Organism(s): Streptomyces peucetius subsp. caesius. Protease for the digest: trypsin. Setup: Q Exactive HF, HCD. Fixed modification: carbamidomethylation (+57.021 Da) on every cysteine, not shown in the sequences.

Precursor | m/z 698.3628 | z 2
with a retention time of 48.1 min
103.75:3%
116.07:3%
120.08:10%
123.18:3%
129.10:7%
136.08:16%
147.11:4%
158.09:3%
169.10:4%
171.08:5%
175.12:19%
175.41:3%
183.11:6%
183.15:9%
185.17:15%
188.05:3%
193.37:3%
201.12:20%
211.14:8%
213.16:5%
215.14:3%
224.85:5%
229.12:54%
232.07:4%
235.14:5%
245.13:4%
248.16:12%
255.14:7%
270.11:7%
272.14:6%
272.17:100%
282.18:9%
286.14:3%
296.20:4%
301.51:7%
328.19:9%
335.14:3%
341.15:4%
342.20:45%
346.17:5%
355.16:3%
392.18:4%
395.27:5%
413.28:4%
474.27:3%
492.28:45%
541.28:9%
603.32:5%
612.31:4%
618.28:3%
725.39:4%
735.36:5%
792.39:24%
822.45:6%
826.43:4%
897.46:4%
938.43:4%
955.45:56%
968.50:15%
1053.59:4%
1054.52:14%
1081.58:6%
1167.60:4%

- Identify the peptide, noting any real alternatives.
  {"IDLVYGNEPFTK": "99%"}

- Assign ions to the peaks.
  imm F at 120.08, y1-H2O at 129.10, imm Y at 136.08, y1 at 147.11, LV-CO internal at 185.17, a2 at 201.12, LV internal at 213.16, b2 at 229.12, PF internal at 245.13, y2 at 248.16, DLV internal at 328.19, NEP internal at 341.15, b3 at 342.20, PFT internal at 346.17, y4-H2O at 474.27, y4 at 492.28, y5-H2O at 603.32, y6 at 735.36, y7 at 792.39, y8-NH3 at 938.43, y8 at 955.45, y9 at 1054.52, y10 at 1167.60

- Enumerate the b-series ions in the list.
  b2 and b3.